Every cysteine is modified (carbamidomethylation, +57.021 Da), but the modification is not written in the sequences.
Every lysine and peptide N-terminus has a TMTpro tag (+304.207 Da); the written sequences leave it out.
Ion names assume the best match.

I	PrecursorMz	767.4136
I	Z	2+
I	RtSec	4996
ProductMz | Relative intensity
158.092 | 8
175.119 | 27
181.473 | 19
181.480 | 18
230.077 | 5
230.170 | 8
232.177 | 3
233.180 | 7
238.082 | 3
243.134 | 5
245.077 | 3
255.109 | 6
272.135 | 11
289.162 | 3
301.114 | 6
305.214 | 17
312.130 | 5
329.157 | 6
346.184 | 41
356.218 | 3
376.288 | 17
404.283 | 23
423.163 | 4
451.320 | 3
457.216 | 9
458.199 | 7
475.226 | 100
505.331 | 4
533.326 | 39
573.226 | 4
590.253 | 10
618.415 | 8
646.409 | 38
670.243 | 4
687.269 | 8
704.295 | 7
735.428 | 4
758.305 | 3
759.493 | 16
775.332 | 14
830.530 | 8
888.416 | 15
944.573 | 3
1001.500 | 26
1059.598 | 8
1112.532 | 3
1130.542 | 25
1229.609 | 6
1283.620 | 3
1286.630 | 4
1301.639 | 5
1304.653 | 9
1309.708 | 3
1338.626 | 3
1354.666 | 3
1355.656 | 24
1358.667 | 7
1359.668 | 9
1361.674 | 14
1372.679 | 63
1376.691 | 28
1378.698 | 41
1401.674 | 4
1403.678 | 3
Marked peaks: 175.119 -> y1+, 289.162 -> y2+, 346.184 -> y3+, 475.226 -> y4+, 590.253 -> y5+, 704.295 -> y6+, 775.332 -> y7+, 888.416 -> y8+, 1001.500 -> y9+, 1130.542 -> y10+, 404.283 -> b1+, 533.326 -> b2+, 646.409 -> b3+, 759.493 -> b4+, 830.530 -> b5+, 944.573 -> b6+, 1059.598 -> b7+, 158.092 -> y1-NH3+, 272.135 -> y2-NH3+, 329.157 -> y3-NH3+, 457.216 -> y4-H2O+, 458.199 -> y4-NH3+, 573.226 -> y5-NH3+, 687.269 -> y6-NH3+, 758.305 -> y7-NH3+, 1112.532 -> y10-H2O+, 376.288 -> a1+, 505.331 -> a2+, 618.415 -> a3+, 230.077 -> int. ND, 243.134 -> int. EI, 245.077 -> int. DQ(+0.98), 301.114 -> int. AND, 356.218 -> int. EII, 305.214 -> tag ion
Putative IDs: {"VEIIANDQ(+0.98)GNR": "85%", "VEILANDQ(+0.98)GNR": "10%"}
These differ only by I and L, which have the same mass.
Modified residues: deamidation on Q8
Formula: C58[13C]7H109N17[15N]2O23
Theoretical neutral mass: 1532.8119 Da
Precursor mass error: +0.5 ppm
Cleavages seen: 10 of 10
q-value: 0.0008
Neutral mass: 1532.813 Da
Order not shown by the fragments: none

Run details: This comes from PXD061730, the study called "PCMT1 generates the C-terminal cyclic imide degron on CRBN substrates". Species in the dataset: Homo sapiens and Mus musculus. Conditions of this sample: run type: fraction series; material: hippocampus; tmt channels: wild type and Crbn knockout mice (4 each); fraction: 14. Proteolysis was carried out with trypsin. Fragmentation was carried out by HCD, with Orbitrap Eclipse as the instrument.